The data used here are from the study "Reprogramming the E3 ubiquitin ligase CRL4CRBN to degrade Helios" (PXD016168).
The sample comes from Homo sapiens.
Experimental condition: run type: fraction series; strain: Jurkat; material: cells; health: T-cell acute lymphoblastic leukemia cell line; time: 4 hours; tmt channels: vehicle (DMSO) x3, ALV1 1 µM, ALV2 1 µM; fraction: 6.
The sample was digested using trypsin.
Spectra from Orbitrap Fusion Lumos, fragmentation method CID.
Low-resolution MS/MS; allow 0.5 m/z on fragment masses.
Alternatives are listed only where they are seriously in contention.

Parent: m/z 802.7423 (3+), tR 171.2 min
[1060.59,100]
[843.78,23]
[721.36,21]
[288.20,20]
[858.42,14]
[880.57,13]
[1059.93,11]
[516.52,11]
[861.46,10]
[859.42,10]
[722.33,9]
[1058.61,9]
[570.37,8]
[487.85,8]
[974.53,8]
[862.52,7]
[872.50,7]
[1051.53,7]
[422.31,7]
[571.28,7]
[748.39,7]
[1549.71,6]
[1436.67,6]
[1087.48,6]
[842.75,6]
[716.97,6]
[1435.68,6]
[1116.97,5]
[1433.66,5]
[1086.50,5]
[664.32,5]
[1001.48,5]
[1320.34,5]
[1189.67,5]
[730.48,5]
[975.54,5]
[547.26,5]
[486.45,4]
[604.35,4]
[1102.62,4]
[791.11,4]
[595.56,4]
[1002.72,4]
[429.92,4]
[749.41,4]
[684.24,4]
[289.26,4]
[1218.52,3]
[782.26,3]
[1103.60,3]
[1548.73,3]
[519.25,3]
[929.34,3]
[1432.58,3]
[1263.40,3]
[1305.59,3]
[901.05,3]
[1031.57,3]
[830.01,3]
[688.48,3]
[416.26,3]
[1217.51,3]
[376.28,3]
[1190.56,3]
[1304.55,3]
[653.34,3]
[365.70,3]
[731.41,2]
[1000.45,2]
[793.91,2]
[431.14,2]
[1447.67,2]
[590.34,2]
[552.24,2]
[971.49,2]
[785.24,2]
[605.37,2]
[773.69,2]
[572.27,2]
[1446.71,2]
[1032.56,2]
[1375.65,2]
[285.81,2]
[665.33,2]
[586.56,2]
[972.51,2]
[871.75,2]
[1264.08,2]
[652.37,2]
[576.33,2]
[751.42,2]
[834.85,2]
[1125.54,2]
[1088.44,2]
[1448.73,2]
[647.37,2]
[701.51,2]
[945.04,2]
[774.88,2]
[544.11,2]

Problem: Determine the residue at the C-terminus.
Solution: Arginine, i.e. R.

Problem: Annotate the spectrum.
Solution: y2 (288.20); b3 (519.25); b4 (590.34); b5 (647.37); y6 (664.32); y6 13C (665.33); y13^2 (688.48); y14^2 (716.97); y7 (721.36); y7 13C (722.33); b6 (748.39); b6 13C (749.41); y16^2 (830.01); b15^2 (843.78); y8 (858.42); y8 13C (859.42); b7 (861.46); y17^2 (880.57); y9 (971.49); b8 (974.53); b8 13C (975.54); b9 (1031.57); b9 13C (1032.56); b20^2 (1059.93); y10 (1086.50); b10 (1102.62); b10 13C (1103.60); b11 (1189.67); b11 13C (1190.56); y11 (1217.51); y12 (1304.55); y13 (1375.65); y14 (1432.58); b13 (1435.68); b14 (1548.73)

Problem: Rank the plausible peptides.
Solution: [TMT6plex]-SAMAGTLLGASMDIHGGGFDLR [0.99]

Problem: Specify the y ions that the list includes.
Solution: y2, y6, y7, y8, y9, y10, y11, y12, y13, y14, y16 and y17.

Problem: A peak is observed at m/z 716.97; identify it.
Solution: The ion at m/z 716.97 is y14^2, corresponding to the last 14 residues (GASMDIHGGGFDLR), charge 2+.